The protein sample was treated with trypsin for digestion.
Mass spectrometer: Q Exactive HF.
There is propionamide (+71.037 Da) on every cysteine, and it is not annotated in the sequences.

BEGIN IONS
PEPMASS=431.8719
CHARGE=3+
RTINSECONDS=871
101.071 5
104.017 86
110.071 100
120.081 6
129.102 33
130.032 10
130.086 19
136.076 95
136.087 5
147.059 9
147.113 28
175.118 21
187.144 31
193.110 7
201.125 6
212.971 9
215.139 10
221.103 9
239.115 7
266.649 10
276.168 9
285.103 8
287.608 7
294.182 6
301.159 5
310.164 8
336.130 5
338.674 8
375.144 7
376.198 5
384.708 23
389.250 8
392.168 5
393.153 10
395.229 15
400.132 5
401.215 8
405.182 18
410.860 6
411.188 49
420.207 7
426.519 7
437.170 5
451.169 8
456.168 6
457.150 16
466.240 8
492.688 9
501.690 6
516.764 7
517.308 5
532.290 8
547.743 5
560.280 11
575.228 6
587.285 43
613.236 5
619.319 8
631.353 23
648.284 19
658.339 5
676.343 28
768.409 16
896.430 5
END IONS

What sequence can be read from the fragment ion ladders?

Precursor neutral mass is 1292.594 Da (m/z 431.8719, charge state 3+).

y fragments, read from the C-terminus, starting with one water and one proton (19.018):
y1 175.118: +156.100 = R
y2 276.168: +101.050 = T
y3 389.250: +113.082 = L/I
y4 517.308: +128.058 = Q
y5 631.353: +114.045 = N
y6 768.409: +137.056 = H
MH+ exceeds the last y ion by 525.19, corresponding to an unread stretch

From these steps alone: <gap 525.19>HNQLTR. Any L could be I.

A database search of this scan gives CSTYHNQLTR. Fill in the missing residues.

525.19 = C[Propionamide]STY (calculated 525.189)
The whole peptide comes to 1292.593 Da, against 1292.594 measured.

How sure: 99%
Identified fragments: 175.118: y_1, 276.168: y_2, 389.250: y_3, 517.308: y_4, 631.353: y_5, 768.409: y_6, 384.708: y_6^2, 466.240: y_7^2, 516.764: y_8^2, 560.280: y_9^2, 376.198: y_6-NH3^2, 147.059: a_1, 101.071: immonium Q, 110.071: immonium H, 136.076: immonium Y